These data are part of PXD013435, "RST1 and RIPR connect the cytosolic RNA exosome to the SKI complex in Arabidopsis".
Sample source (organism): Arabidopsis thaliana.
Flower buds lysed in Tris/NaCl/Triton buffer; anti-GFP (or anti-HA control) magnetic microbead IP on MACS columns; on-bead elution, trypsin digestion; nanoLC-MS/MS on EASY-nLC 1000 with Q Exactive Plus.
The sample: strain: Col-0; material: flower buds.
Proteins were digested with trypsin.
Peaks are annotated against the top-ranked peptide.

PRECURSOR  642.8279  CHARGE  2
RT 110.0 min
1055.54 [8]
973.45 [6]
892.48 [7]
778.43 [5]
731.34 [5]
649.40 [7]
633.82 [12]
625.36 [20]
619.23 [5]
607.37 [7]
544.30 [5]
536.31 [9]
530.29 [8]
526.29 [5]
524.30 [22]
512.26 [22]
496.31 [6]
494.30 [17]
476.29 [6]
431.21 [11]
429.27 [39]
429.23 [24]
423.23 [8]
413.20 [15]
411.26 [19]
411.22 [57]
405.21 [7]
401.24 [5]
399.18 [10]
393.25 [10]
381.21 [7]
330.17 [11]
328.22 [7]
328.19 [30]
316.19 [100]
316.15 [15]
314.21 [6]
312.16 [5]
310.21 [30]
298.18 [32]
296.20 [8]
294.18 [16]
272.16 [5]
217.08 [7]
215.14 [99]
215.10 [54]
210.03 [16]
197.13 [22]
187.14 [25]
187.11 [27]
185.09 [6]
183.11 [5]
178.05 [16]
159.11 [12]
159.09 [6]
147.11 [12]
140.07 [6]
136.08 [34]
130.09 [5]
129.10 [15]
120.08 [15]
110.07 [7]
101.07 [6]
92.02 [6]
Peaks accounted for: 147.11 -> y1, 294.18 -> y2, 423.23 -> y3, 536.31 -> y4, 649.40 -> y5, 778.43 -> y6, 892.48 -> y7, 1055.54 -> y8, 129.10 -> y1-18, 130.09 -> y1-17, 405.21 -> y3-18, 619.23 -> b5-17, 731.34 -> b6-18, 973.45 -> b8-18, 101.07 -> a1, 633.82 -> precursor-18(2+), 120.08 -> Imm-F, 136.08 -> Imm-Y
Rank 1: QTYNELLEFK (0.99)
PTMs: none
Formula: C59H89N13O19
Calculated monoisotopic mass: 1283.6398 Da
Precursor mass error: +1.2 ppm
Backbone bonds with an ion: 8 of 9
Neutral mass: 1283.641 Da
Order not shown by the fragments: Q1-T2